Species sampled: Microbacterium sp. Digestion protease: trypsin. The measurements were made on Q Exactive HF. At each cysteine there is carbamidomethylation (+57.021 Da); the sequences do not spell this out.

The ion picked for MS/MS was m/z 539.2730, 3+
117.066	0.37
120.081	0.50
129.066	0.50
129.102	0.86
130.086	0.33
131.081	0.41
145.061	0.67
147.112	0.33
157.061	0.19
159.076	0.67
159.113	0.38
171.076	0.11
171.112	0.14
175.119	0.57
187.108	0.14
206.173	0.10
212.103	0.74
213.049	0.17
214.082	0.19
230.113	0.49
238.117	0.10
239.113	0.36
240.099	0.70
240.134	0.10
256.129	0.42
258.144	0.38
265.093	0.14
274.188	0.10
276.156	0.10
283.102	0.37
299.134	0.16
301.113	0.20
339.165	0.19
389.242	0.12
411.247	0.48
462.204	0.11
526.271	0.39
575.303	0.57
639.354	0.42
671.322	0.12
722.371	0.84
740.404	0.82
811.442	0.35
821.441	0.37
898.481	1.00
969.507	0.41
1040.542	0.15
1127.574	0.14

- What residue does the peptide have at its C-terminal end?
  R (arginine).

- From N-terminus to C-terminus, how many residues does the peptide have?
  Its length is 17 residues.

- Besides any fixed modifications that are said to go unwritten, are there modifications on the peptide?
  Negative.

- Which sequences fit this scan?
  GSSSVASAASATIDHVR
Match confidence: 0.99
Not ruled out: -

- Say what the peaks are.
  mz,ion
175.12,y1
274.19,y2
411.25,y3
526.27,y4
639.35,y5
740.40,y6
811.44,y7
898.48,y8
969.51,y9
1040.54,y10
1127.57,y11
145.06,b2
214.08,b3-H2O
301.11,b4-H2O
117.07,a2
212.10,ASA-H2O internal
230.11,ASA internal
240.13,SVA-H2O internal
258.14,SVA internal
Likely also present: QQVFGEIEK [z=2] - y1 147.11, y2 276.16, y3 389.24, y5 575.30, y6 722.37, y7 821.44